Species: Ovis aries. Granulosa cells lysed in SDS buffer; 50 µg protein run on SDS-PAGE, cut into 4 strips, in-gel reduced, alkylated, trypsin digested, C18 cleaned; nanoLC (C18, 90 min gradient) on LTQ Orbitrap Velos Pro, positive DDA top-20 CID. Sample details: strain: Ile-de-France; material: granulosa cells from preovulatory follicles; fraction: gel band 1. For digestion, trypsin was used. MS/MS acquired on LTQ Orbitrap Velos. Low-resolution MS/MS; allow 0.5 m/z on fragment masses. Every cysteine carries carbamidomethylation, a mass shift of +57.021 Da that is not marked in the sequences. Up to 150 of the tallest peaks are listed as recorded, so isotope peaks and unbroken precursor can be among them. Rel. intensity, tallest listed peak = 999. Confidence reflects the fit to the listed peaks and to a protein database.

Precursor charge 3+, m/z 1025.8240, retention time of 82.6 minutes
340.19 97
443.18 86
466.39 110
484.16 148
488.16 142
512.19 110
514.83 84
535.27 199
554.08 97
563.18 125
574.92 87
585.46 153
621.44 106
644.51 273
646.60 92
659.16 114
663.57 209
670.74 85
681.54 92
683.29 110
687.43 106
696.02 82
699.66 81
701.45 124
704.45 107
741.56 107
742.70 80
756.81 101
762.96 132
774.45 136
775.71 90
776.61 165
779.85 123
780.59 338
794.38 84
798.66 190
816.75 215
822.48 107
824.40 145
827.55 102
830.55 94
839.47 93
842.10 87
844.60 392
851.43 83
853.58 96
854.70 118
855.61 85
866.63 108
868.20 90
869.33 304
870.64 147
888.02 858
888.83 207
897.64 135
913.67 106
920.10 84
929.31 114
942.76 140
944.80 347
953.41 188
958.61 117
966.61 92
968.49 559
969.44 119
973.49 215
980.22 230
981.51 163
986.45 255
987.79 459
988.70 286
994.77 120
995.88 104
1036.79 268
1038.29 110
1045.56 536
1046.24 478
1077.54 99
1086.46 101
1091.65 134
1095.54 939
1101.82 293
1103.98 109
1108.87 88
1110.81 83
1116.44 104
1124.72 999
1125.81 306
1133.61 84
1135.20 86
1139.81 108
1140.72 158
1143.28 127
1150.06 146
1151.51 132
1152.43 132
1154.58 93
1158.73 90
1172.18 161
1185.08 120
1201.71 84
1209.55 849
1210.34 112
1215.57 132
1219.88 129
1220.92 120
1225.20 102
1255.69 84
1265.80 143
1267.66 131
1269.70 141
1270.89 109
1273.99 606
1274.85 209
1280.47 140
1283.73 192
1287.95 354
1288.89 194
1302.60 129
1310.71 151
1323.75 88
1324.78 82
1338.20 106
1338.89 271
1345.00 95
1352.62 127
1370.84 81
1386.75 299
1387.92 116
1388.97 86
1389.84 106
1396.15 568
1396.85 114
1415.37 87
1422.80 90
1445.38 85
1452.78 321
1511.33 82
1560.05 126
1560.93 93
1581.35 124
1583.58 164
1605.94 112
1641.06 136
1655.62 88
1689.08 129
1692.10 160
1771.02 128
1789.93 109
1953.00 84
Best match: ATLDEEDLVDSLSEGDVYPNHLQVNFR
Match probability: 0.99
Modifications: none
Formula: C133H203N35O49
Monoisotopic mass: 3074.4469 Da
Bond coverage: 16 of 26
Stretches of unproven order: A1-D4, L8-V9, E14-D16, P19-N20, V24-R27
Fragment ions: 535.27 y4, 663.57 y5, 774.45 b7, 776.61 y6, 844.60 y14++, 888.02 y15++, 913.67 y7, 944.80 y16++, 968.49 b9-H2O or y25+++, 986.45 b9, 987.79 y17++, 1045.56 y18++, 1124.72 y9, 1125.81 y9 isotope, 1209.55 y21++, 1273.99 y22++, 1283.73 b12-H2O, 1287.95 y10, 1288.89 y10 isotope, 1338.20 y23++, 1386.75 y11, 1387.92 y11 isotope